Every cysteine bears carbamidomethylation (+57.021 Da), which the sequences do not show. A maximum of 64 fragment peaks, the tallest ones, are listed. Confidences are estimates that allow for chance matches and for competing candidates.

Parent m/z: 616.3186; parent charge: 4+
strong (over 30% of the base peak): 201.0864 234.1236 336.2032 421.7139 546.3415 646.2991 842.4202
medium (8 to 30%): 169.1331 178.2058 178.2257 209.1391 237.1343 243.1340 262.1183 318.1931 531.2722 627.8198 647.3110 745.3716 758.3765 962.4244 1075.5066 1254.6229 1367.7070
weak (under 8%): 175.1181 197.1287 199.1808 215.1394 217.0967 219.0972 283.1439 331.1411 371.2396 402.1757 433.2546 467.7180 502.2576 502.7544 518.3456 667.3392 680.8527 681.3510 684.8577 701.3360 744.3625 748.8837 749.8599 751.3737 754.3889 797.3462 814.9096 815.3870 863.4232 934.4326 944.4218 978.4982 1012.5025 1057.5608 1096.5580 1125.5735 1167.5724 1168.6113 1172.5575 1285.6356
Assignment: HVVPLPDGK[+114.0429]STDFLPVDCPVR [very high, 99%]
Formula: C109H172N30O33S; Monoisotopic mass: 2461.2424 Da; Mass error: +1.2 ppm; Cleavages seen: 13 of 20; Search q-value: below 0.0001; Protein match: E3 ubiquitin-protein ligase RNF213 (RNF213, Q63HN8); Location: 597-617; Organism: Homo sapiens; Observed mass: 2461.245 Da
Identified fragments:
m/z 169.1331: int. VP-CO
m/z 175.1181: y1
m/z 197.1287: int. VP
m/z 209.1391: a2
m/z 237.1343: b2
m/z 318.1931: b3-H2O
m/z 336.2032: b3
m/z 371.2396: y3
m/z 421.7139: y7++
m/z 433.2546: b4
m/z 518.3456: a5
m/z 531.2722: y4
m/z 546.3415: b5
m/z 646.2991: y5
m/z 680.8527: b12++
m/z 681.3510: b12++ isotope
m/z 745.3716: y6
m/z 754.3889: b13++
m/z 842.4202: y7
m/z 1057.5608: b9

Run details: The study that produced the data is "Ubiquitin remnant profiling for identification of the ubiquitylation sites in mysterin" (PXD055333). The sample under study is from Homo sapiens. Proteolysis was carried out with trypsin. Note that the data were acquired on Orbitrap Fusion Lumos with HCD fragmentation.